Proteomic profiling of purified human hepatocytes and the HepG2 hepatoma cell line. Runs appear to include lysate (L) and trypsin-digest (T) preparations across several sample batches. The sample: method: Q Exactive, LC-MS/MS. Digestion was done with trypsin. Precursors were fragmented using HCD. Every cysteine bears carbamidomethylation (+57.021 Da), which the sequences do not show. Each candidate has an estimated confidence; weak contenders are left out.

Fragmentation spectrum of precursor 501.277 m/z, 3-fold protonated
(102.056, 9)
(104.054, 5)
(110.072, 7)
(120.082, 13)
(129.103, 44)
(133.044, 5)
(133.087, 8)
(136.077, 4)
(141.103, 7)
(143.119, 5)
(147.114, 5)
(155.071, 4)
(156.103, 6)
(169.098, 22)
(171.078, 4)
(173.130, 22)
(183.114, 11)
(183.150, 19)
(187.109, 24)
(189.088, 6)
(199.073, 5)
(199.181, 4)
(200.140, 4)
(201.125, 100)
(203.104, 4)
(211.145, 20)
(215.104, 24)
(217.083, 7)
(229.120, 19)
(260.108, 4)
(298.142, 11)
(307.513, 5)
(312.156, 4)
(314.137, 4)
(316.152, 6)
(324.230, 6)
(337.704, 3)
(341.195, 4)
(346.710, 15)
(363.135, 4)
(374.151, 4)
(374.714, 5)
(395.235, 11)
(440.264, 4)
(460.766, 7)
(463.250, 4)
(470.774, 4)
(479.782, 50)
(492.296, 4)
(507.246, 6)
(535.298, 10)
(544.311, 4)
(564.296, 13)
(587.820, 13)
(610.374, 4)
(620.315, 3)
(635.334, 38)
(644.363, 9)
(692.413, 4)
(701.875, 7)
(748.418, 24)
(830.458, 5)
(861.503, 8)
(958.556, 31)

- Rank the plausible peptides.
  - VDLSQ(+0.98)PLIATCRK, probability 0.99

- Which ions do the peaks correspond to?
  147.114: y1 | 463.250: y3 | 564.296: y4 | 635.334: y5 | 748.418: y6 | 374.714: y6^2 | 861.503: y7 | 958.556: y8 | 479.782: y8^2 | 587.820: y10^2 | 644.363: y11^2 | 701.875: y12^2 | 215.104: b2 | 129.103: y1-H2O | 470.774: y8-H2O^2 | 535.298: y9-H2O^2 | 187.109: a2 | 298.142: int(DLS-H2O) | 314.137: int(SQ(+0.98)P) | 316.152: int(DLS) | 324.230: int(PLI) | 133.044: C(cam) immonium